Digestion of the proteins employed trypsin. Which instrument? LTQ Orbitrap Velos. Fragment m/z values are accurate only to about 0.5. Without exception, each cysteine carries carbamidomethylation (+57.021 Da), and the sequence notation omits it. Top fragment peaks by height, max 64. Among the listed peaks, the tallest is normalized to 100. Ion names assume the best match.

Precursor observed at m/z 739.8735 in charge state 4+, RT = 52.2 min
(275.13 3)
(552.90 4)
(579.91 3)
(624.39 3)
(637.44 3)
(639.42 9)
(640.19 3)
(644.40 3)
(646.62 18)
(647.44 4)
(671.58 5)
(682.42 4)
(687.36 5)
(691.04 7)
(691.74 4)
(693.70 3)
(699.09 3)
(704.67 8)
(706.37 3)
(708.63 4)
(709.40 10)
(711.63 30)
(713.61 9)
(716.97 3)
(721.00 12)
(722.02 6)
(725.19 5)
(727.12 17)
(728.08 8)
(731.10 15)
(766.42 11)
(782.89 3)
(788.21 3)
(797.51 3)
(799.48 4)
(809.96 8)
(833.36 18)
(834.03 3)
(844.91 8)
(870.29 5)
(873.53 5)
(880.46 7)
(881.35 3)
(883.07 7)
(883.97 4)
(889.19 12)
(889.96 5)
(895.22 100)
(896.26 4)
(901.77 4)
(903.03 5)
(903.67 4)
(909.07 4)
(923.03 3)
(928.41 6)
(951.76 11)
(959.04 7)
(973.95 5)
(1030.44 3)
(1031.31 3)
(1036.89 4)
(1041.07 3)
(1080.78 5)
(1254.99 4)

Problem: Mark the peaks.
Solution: y5 (644.40), y14²⁺ (873.53), y15²⁺ +A (909.07), y16³⁺ +V (639.42), y18²⁺ +DE (1080.78), y18³⁺ (721.00), b2 +NC (275.13), b7 (797.51), b13²⁺ (727.12), y23-H2O³⁺ or y23-NH3³⁺ (889.19), y23³⁺ or b8-NH3 (895.22)

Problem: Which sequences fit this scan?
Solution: NCGQTVHDEVANKQTMEELKDLLKR (confidence 99%)

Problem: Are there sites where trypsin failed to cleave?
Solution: 3 missed: after K13, K20 and K24.

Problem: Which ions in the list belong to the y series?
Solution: y5, y14, y15, y16 and y18.

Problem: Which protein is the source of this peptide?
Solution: Hepatocyte growth factor-regulated tyrosine kinase substrate (HGS, O14964), residues 74 to 98.

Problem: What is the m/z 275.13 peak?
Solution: Peak m/z 275.13 -> b2: the first 2 residues (NC), charge 1+.